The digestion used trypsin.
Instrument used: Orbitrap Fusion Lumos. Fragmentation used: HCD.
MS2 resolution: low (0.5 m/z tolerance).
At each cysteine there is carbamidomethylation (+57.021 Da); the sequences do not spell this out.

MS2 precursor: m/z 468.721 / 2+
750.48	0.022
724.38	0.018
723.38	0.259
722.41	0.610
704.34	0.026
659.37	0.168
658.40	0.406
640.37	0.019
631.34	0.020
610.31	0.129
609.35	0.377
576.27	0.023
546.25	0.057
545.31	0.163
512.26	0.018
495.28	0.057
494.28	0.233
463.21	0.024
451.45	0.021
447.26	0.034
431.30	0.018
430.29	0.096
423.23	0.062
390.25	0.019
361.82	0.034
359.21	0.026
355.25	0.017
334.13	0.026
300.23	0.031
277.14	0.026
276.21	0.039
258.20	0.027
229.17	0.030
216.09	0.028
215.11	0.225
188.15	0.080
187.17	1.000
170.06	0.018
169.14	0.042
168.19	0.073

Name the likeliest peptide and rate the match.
{"DVLDAM[+15.9949]EK": "confident"}

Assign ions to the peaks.
276.21 [y2 +EK], 423.23 [y3 +M[+15.9949]], 494.28 [y4 +A], 609.35 [y5 +D], 722.41 [y6 +L], 361.82 [y6 2+], 215.11 [b2 +DV], 258.20 [y2-H2O], 704.34 [y6-H2O], 187.17 [a2], 300.23 [a3], 495.28 [y4 isotope], 610.31 [y5 isotope], 723.38 [y6 isotope]

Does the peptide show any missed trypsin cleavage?
It has none.